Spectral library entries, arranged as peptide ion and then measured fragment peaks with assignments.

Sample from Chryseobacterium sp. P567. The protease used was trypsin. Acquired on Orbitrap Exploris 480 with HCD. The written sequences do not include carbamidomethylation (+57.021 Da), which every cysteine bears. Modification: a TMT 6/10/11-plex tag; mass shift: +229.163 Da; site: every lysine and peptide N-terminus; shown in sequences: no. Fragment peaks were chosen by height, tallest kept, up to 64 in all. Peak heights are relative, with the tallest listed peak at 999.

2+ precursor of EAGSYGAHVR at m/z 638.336
110.071	824	imm. H
112.087	29	imm. R-NH3
113.071	29	?
124.283	44	?
142.097	29	?
157.108	30	y1-H2O
158.092	61	y1-NH3
175.119	635	y1
175.156	29	?
188.159	59	?
202.077	197	?
209.103	28	internal AH
209.139	50	internal HV-CO
230.170	394	cleaved tag
237.134	73	internal HV
257.160	69	y2-NH3
274.187	127	y2
331.218	223	a1
359.213	389	b1
394.219	134	y3-NH3
397.698	44	?
402.254	63	a2
411.245	51	y3
430.250	114	b2
482.283	38	y4
487.272	62	b3
487.748	204	?
492.741	56	b8-H2O 2+
501.745	477	b8 2+
522.278	42	y5-NH3
537.281	42	?
539.305	61	y5
546.307	37	a4
551.281	115	b9 2+
559.793	37	?
574.303	110	b4
608.318	146	?
620.819	40	?
629.331	227	precursor-H2O 2+
629.822	541	precursor-NH3 2+
702.368	70	y6
709.371	37	a5
737.366	84	b5
789.399	54	y7
794.387	357	b6
829.394	33	y8-NH3
837.430	172	a7
846.423	242	y8
865.424	878	b7
899.441	28	y9-H2O
900.428	58	y9-NH3
917.456	524	y9
944.424	29	?
974.490	106	a8
1002.482	298	b8
1028.488	29	?
1046.498	221	?
1073.553	38	?
1100.515	106	?
1101.522	159	?
1103.527	73	?
1117.537	399	?
1118.537	999	?
1121.545	506	?
Probability correct: 99%

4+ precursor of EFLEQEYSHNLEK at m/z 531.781
110.071	308	imm. H
120.081	106	imm. F
136.076	151	imm. Y
179.092	21	?
195.077	21	?
197.103	42	internal SH-CO
202.077	101	?
207.087	25	internal SH-H2O
212.103	23	?
225.098	104	internal SH
230.113	20	internal EQ-CO
230.170	151	cleaved tag
240.098	96	internal EQ-H2O
241.082	51	?
252.109	70	internal HN
258.108	58	internal EQ
265.118	21	?
331.218	59	a1
339.141	38	internal SHN
352.114	30	?
359.213	407	b1
369.141	24	?
370.151	23	internal YSH-H2O
376.276	283	y1
388.161	27	internal YSH
426.742	48	y5-NH3 2+
435.256	199	y5 2+
469.766	22	y6-H2O 2+
470.258	27	y6-NH3 2+
471.198	25	?
478.286	184	a2
478.772	111	y6 2+
479.279	46	?
487.308	55	y2-H2O
502.204	26	internal YSHN
505.319	325	y2
506.281	999	b2
551.792	22	y7-NH3 2+
560.303	93	y7 2+
591.370	123	a3
600.241	27	?
613.235	32	?
615.818	60	y8-H2O 2+
618.403	274	y3
619.362	542	b3
624.824	71	y8 2+
628.236	22	?
671.339	34	?
671.831	45	?
679.848	58	y9-H2O 2+
680.343	142	y9-NH3 2+
688.855	23	y9 2+
715.419	53	y4-NH3
720.413	55	a4
727.347	24	?
732.445	407	y4
735.857	67	?
742.279	42	?
743.413	27	?
744.869	32	y10-NH3 2+
748.407	267	b4
869.503	65	y5
876.463	37	b5
956.533	59	y6
Probability correct: 99%

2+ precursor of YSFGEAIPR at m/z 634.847
110.071	72	?
112.087	76	imm. R-NH3
115.086	97	?
120.081	113	imm. F
123.508	42	?
136.075	125	imm. Y
140.082	92	?
158.092	96	y1-NH3
159.092	83	?
169.133	41	?
175.119	302	y1
175.156	53	?
176.160	67	?
188.160	66	?
202.078	422	?
212.140	42	?
230.148	42	?
230.170	999	cleaved tag
246.156	45	?
248.181	51	?
255.145	477	y2-NH3
258.109	45	internal GEA
272.172	370	y2
315.260	72	?
343.254	119	?
365.239	149	a1
376.276	215	?
393.233	212	b1
456.293	297	y4
457.335	54	?
472.251	44	?
480.265	106	b2
494.284	46	?
506.317	209	?
521.291	40	?
522.274	224	?
544.366	71	?
599.883	140	?
607.366	220	?
625.841	65	precursor-H2O 2+
627.333	104	b3
642.357	72	y6
684.356	148	b4
700.424	51	?
770.358	77	?
785.403	122	a5
789.427	129	y7
790.399	77	?
797.461	46	?
813.397	614	b5
841.393	40	?
856.440	117	a6
876.456	337	y8
884.434	778	b6
940.559	43	?
969.521	79	a7
997.521	257	b7
1039.514	195	?
1093.534	47	?
1109.653	51	?
1110.536	275	?
1110.669	91	?
1111.546	753	?
1113.692	60	?
Probability correct: 99%

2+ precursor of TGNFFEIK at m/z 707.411
120.081	61	imm. F
136.076	69	?
139.634	40	?
173.149	66	?
175.156	84	?
176.159	85	?
186.153	35	?
188.159	79	?
202.078	285	?
230.170	962	cleaved tag
248.181	32	?
287.192	32	?
303.223	97	a1
331.218	215	b1
344.213	75	?
359.213	101	?
376.276	590	y1
388.239	69	b2
405.267	45	?
417.265	30	?
445.259	62	?
474.287	51	a3
489.360	347	y2
502.282	218	b3
506.281	36	?
592.329	54	?
594.348	94	?
600.391	33	y3-H2O
607.327	74	?
618.402	224	y3
621.355	181	a4
649.351	232	b4
685.398	103	?
693.417	67	?
698.406	229	precursor-H2O 2+
698.899	287	precursor-NH3 2+
720.411	61	?
765.470	241	y4
768.422	102	a5
796.418	206	b5
819.479	40	?
820.403	82	?
820.487	44	?
822.491	72	?
897.466	144	a6
907.532	41	?
908.551	33	?
912.537	113	y5
925.460	638	b6
933.487	43	?
969.559	65	?
1010.551	70	a7
1026.581	61	y6
1038.545	270	b7
1055.608	34	?
1056.556	104	?
1070.607	61	?
1083.604	192	y7
1166.634	27	?
1184.651	260	?
1238.673	119	?
1241.680	92	?
1255.688	473	?
1256.689	999	?
Probability correct: 99%